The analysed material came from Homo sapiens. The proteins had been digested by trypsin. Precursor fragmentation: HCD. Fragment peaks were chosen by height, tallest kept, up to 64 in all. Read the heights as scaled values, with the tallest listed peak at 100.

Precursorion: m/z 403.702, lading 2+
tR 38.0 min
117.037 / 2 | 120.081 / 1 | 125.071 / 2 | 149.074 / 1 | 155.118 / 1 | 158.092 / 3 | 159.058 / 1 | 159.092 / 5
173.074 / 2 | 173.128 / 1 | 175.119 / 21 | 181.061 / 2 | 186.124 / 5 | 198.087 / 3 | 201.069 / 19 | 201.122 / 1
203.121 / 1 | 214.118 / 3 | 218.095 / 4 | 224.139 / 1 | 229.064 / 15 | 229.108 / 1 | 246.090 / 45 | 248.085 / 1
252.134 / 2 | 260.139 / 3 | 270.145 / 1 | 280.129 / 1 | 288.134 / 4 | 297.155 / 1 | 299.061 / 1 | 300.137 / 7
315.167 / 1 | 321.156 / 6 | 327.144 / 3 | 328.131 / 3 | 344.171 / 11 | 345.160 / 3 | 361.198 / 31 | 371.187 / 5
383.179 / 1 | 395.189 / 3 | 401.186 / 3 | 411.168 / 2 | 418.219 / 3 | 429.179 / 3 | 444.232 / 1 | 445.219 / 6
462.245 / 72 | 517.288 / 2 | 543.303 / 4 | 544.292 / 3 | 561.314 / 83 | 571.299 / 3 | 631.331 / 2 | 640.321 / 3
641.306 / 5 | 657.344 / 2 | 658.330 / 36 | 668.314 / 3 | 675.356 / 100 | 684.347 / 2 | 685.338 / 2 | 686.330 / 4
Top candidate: MNVTWR
Match confidence: 99%
Modified residues: none
Elemental formula: C35H55N11O9S
Monoisotopic mass: 805.3905 Da
Explained intensity: 83%
Organism: Homo sapiens
Order not fixed by the main ion series: none
Explained peaks: 158.09 -> y1-NH3, 159.09 -> immonium W, 173.13 -> int. VT-CO, 175.12 -> y1, 186.12 -> int. NV-CO, 201.12 -> int. VT, 214.12 -> int. NV, 218.10 -> a2, 229.06 -> b2-NH3, 246.09 -> b2, 260.14 -> int. TW-CO, 288.13 -> int. TW, 297.16 -> int. NVT-H2O, 315.17 -> int. NVT, 327.14 -> b3-H2O, 328.13 -> b3-NH3, 344.17 -> y2-NH3, 345.16 -> b3, 361.20 -> y2, 395.19 -> prec-NH3++, 429.18 -> b4-NH3, 444.23 -> y3-H2O, 445.22 -> y3-NH3, 462.25 -> y3, 543.30 -> y4-H2O, 544.29 -> y4-NH3, 561.31 -> y4, 657.34 -> y5-H2O, 658.33 -> y5-NH3, 675.36 -> y5